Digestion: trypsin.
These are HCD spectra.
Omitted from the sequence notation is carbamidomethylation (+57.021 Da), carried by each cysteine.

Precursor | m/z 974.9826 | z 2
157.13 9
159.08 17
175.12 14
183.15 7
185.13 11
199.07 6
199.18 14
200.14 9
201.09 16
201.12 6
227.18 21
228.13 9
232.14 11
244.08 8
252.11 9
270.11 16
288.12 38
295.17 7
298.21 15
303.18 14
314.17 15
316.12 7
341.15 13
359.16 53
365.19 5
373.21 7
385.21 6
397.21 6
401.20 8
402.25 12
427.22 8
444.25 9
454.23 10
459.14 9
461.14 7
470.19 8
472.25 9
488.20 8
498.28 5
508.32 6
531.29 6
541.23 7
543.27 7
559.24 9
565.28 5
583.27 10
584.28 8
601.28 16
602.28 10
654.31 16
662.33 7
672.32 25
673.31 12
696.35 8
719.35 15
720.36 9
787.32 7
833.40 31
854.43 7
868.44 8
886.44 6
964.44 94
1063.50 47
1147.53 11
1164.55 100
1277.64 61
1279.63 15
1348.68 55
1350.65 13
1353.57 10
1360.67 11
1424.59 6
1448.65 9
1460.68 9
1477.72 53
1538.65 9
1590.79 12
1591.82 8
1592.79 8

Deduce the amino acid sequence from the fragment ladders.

The neutral mass of the precursor (m/z 974.9826, 2+) is 1947.951 Da.

y series from the C-terminal end, starting value H2O + H+ (19.018):
y1 175.12: +156.10 = R
y2 232.14: +57.02 = G
y3 303.18: +71.04 = A
y4 402.25: +99.07 = V
y5 531.29: +129.04 = E
y6 662.33: +131.04 = M
y7 719.35: +57.02 = G
y8 833.40: +114.05 = N
y9 964.44: +131.04 = M
y10 1063.50: +99.06 = V
y11 1164.55: +101.05 = T
y12 1277.64: +113.09 = L/I
y13 1348.68: +71.04 = A
y14 1477.72: +129.04 = E
y15 1590.79: +113.07 = L/I
Whole peptide (MH+) minus the last y ion: 358.17 = an unread stretch

The b series goes from the N-terminus, and its starting value is a proton (1.007):
b2 159.08: +158.07 = a mass that would fit A + S, or G + T
b3 288.12: +129.04 = E
b4 359.16: +71.04 = A
b5 472.25: +113.09 = L/I
b6 601.28: +129.03 = E
b7 672.32: +71.04 = A
b9 886.44: +214.12 = a mass that would fit L/I + T

Combined: [158.07 Da]EALEALTVMNGMEVAGR. These steps give only the mass of each gap. Read L as L or I.

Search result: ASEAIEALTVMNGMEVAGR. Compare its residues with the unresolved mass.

158.07: AS, 158.069 by calculation
Whole peptide: calculated 1947.939 Da, measured 1947.951.

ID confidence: 99%
Fragment ions: y1 (175.12); y2 (232.14); y3 (303.18); y4 (402.25); y5 (531.29); y6 (662.33); y7 (719.35); y8 (833.40); y9 (964.44); y10 (1063.50); y11 (1164.55); y12 (1277.64); y13 (1348.68); y14 (1477.72); y15 (1590.79); b2 (159.08); b3 (288.12); b4 (359.16); b5 (472.25); b6 (601.28); b7 (672.32); b9 (886.44); y11-NH3 (1147.53); y14-NH3 (1460.68); b3-H2O (270.11); b4-H2O (341.15); b5-H2O (454.23); b6-H2O (583.27); b7-H2O (654.31); b9-H2O (868.44); a5 (444.25); int AI-CO (157.13); int AI (185.13); int EA (201.09); int TV (201.12); int VAG (228.13); int EAI (314.17); int AIEA (385.21); int SEAI (401.20)